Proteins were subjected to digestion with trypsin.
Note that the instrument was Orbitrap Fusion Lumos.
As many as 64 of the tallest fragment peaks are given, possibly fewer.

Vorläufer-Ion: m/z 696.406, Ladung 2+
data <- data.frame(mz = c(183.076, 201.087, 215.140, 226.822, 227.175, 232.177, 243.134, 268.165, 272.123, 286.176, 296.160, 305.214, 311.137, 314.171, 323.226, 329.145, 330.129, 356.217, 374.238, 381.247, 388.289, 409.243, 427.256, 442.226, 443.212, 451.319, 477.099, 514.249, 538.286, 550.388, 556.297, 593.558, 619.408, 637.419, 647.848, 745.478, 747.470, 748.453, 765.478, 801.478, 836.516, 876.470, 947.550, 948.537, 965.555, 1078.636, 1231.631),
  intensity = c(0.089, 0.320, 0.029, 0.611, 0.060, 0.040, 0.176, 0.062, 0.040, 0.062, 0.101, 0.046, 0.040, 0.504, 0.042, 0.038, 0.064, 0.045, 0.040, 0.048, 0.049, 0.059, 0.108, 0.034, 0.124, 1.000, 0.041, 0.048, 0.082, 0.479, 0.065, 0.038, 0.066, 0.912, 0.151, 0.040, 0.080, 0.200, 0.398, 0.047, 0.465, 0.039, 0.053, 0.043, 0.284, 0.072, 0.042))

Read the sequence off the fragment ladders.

The precursor ion at m/z 696.406 carries charge 2+, so its neutral mass is 1390.797 Da.

y ions in order from the C-terminus, measured from water plus a proton (19.018):
y1 451.319: +432.301 = K(+304.21)
y2 550.388: +99.069 = V
y3 637.419: +87.031 = S
y4 765.478: +128.059 = Q
y5 836.516: +71.038 = A
y6 965.555: +129.039 = E
y7 1078.636: +113.081 = L/I
Step from the last y ion to MH+: 313.17 = a stretch that the mass alone does not identify

Here is the b series, read from the N-terminus and starting from a proton (1.007):
b2 201.087: +200.080 = a gap consistent with A + E, or C + P
b3 314.171: +113.084 = L/I
b4 427.256: +113.085 = L/I
b5 556.297: +129.041 = E

Together the steps give <gap 200.080>LLEAQSVK(+304.21), with each open stretch written as its mass. L is written for L/I.

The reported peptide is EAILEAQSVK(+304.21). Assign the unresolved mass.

- EA: calculated 200.080, observed 200.080
The peptide's calculated mass is 1390.799 Da.

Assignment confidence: 0.99
Fragment ions:
451.319  y1
550.388  y2
637.419  y3
765.478  y4
836.516  y5
965.555  y6
1078.636  y7
201.087  b2
314.171  b3
427.256  b4
556.297  b5
619.408  y3-H2O
747.470  y4-H2O
748.453  y4-NH3
947.550  y6-H2O
948.537  y6-NH3
183.076  b2-H2O
296.160  b3-H2O
409.243  b4-H2O
538.286  b5-H2O
286.176  a3
215.140  int. LE-CO
227.175  int. IL
243.134  int. LE
311.137  int. EAQ-H2O
329.145  int. EAQ
356.217  int. ILE
442.226  int. LEAQ
305.214  cleaved tag